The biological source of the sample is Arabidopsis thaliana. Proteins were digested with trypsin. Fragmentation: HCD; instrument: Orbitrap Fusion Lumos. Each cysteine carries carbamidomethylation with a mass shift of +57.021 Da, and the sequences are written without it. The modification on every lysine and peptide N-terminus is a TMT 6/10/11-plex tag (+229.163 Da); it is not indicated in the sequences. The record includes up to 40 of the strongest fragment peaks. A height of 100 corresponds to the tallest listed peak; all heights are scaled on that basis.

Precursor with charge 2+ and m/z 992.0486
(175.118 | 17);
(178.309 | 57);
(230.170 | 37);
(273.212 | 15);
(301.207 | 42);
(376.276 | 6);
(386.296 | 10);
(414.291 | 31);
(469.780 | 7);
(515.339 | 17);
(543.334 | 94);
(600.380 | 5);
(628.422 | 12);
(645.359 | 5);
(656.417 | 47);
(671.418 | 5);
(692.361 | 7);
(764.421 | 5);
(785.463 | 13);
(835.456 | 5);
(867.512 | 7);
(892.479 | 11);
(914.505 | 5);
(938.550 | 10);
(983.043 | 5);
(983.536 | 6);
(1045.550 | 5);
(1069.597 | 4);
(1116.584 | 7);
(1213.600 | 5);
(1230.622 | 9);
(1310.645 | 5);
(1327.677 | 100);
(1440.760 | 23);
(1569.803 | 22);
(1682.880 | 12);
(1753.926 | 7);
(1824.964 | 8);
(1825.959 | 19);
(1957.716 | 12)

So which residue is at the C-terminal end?
Arginine (R).

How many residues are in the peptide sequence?
Length: 17 residues.

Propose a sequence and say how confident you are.
AIELPNAMENAGAALIR (confidence 0.99)

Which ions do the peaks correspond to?
- 1327.677: y13
- 543.334: b3
- 656.417: b4
- 301.207: b1
- 230.170: tag ion
- 414.291: b2
- 1569.803: y15
- 175.118: y1
- 515.339: a3
- 273.212: a1
- 785.463: y8
- 1682.880: y16
- 628.422: a4
- 938.550: b7
- 386.296: a2
- 1230.622: y12
- 1116.584: y11
- 867.512: b6
- 983.536: prec-NH3++
- 1045.550: y10
- 671.418: y7
- 1310.645: y13-NH3
- 1213.600: y12-NH3
- 914.505: y9
- 983.043: prec-H2O++
- 600.380: y6
- 1069.597: b8